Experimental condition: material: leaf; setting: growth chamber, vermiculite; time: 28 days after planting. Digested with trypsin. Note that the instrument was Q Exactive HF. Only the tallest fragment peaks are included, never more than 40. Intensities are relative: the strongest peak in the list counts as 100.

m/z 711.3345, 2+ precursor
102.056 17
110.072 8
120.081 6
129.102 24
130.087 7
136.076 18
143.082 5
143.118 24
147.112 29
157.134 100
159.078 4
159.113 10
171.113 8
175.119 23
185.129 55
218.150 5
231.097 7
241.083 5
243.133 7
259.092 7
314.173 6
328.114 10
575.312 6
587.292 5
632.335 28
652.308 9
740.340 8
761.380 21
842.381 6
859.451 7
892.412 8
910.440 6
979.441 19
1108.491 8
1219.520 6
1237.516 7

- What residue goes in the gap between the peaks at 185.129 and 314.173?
  Subtraction gives 129.044, which matches the residue mass of glutamate (E) (129.043).

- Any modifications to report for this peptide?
  Nope.

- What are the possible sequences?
  AIEESMEGSGANVK - high

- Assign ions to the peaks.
  102.056 imm(E), 129.102 y1-H2O, 130.087 y1-NH3, 147.112 y1, 157.134 a2, 185.129 b2, 231.097 int(EE-CO), 241.083 int(EE-H2O), 243.133 int(IE), 259.092 int(EE), 314.173 b3, 575.312 y6, 632.335 y7, 761.380 y8, 892.412 y9, 979.441 y10, 1108.491 y11, 1219.520 y12-H2O, 1237.516 y12

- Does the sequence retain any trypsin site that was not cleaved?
  No, none.

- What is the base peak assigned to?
  m/z 157.134: a2, the first 2 residues (AI), charge 1+, minus CO.

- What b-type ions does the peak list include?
  b2 and b3.

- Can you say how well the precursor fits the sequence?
  The m/z should be 711.3325 in theory, so the error is +2.8 ppm.